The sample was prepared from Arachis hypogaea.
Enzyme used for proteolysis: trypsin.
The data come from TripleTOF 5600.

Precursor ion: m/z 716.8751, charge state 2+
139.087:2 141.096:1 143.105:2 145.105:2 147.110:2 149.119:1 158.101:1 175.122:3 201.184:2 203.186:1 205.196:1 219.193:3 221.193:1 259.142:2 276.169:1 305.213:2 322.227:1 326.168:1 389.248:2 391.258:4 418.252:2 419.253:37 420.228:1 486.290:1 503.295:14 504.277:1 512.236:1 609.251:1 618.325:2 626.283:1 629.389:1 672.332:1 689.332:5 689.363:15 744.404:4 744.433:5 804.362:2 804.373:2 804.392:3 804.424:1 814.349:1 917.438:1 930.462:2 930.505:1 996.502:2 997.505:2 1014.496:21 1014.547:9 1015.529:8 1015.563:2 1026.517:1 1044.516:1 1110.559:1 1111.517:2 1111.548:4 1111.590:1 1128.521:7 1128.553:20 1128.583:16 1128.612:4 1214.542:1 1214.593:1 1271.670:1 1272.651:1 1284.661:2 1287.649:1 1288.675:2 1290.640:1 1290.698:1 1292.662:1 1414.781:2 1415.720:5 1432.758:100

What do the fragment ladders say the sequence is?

For precursor m/z 716.8751 and charge 2+: neutral mass 1431.736 Da.

y series, read from the C-terminus, beginning at water plus a proton (19.018):
y1 175.122: +156.104 = R
y2 276.169: +101.047 = T
y3 389.248: +113.079 = L/I
y4 503.295: +114.047 = N
y5 618.325: +115.030 = D
y6 689.363: +71.038 = A
y7 804.392: +115.029 = D
y9 1014.547: +210.155 = a mass that would fit L/I + P
From the final y ion to the whole peptide (MH+): 418.20 = N with the terminal +304.21

Take a proton (1.007) as the start and read the b series from the N-terminus:
b1 419.253: +418.246 = N with the terminal +304.21
b3 629.389: +210.136 = a mass that would fit L/I + P
b4 744.433: +115.044 = D
b? 930.505: +186.072 = a mass that would fit W, or A + D, or E + G

Together the steps give [+304.2054]-N<gap 210.136>DADNLTR, with each open stretch written as its mass. Any L could be I.

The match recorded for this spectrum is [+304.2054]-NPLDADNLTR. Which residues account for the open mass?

PL accounts for the 210.136 gap (calc. 210.137).
The whole peptide comes to 1431.762 Da, against 1431.736 measured.

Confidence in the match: 99%
Fragment matches:
- y1, 175.122
- y2-NH3, 259.142
- y2, 276.169
- intact tag, 305.213
- y3, 389.248
- a1, 391.258
- b1, 419.253
- y4, 503.295
- internal PLDAD, 512.236
- y5, 618.325
- internal PLDADN, 626.283
- b3, 629.389
- y6-NH3, 672.332
- y6, 689.363
- b4, 744.433
- y7, 804.392
- b6, 930.505
- y9-H2O, 996.502
- y9-NH3, 997.505
- y9, 1014.547
- b7-H2O, 1026.517
- b7, 1044.516